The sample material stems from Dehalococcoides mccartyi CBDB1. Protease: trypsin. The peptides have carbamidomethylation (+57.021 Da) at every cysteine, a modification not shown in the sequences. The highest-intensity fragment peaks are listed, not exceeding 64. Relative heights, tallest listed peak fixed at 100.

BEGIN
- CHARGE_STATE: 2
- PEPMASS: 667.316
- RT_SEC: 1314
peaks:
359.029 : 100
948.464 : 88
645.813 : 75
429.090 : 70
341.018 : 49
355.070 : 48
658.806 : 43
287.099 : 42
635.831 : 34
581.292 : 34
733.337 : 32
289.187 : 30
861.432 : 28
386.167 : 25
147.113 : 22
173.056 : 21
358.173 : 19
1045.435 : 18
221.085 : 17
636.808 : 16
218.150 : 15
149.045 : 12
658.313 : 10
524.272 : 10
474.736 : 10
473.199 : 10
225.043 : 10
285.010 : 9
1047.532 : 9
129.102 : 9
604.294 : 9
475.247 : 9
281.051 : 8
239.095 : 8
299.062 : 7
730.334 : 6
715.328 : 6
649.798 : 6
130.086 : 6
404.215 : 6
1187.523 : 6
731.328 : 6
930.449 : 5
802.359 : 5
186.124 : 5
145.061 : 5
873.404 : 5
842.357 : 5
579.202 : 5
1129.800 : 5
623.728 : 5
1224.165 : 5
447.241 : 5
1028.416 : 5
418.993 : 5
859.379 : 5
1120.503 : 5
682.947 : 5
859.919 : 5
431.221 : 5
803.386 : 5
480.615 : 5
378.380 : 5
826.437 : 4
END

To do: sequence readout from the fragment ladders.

At charge 2+, a precursor m/z of 667.316 gives a neutral mass of 1332.617 Da.

For the y series, read from the C-terminus and start from water plus a proton (19.018):
y1 147.113: +128.095 = K
y2 218.150: +71.037 = A
y3 289.187: +71.037 = A
y4 404.215: +115.028 = D
y5 475.247: +71.032 = A
y6 604.294: +129.047 = E
y7 733.337: +129.043 = E
y8 861.432: +128.095 = K
y9 948.464: +87.032 = S
y10 1047.532: +99.068 = V
The whole peptide (MH+) lies 286.09 above the last y ion, matching an open gap

For the b series, read from the N-terminus and start from a proton (1.007):
b ion 173.056: +172.049 = a gap that may be D + G (this step gives no order)
b ion 287.099: +114.043 = N
b ion 386.167: +99.068 = V
b ion 473.199: +87.032 = S
b ion 730.334: +257.135 = a gap that may be A + W, or E + K, or R + T (this step gives no order)
b ion 859.379: +129.045 = E
b ion 1045.435: +186.056 = a gap that may be A + D, or E + G (this step gives no order)
b ion 1187.523: +142.088 = a gap consistent with A + A
Last b -> MH+ - H2O (whole peptide): 128.09 = K

Combined: [172.049]NVSKEEADAAK. These steps give only the mass of each gap.

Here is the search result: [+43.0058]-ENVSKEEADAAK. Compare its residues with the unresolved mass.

Gap 172.049 -> [+43.0058]-E (172.048)
Peptide mass: 1332.616 Da (calculated).

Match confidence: 90%
Assigned peaks:
129.102 y1-H2O
130.086 y1-NH3
145.061 a1
147.113 y1
173.056 b1
218.150 y2
287.099 b2
289.187 y3
358.173 a3
386.167 b3
404.215 y4
431.221 y8^2+
473.199 b4
474.736 y9^2+
475.247 y5
524.272 y10^2+
581.292 y11^2+
604.294 y6
658.313 parent-H2O^2+
658.806 parent-NH3^2+
715.328 y7-H2O
730.334 b6
733.337 y7
842.357 b7-NH3
859.379 b7
861.432 y8
930.449 y9-H2O
948.464 y9
1028.416 b9-NH3
1045.435 b9
1047.532 y10
1187.523 b11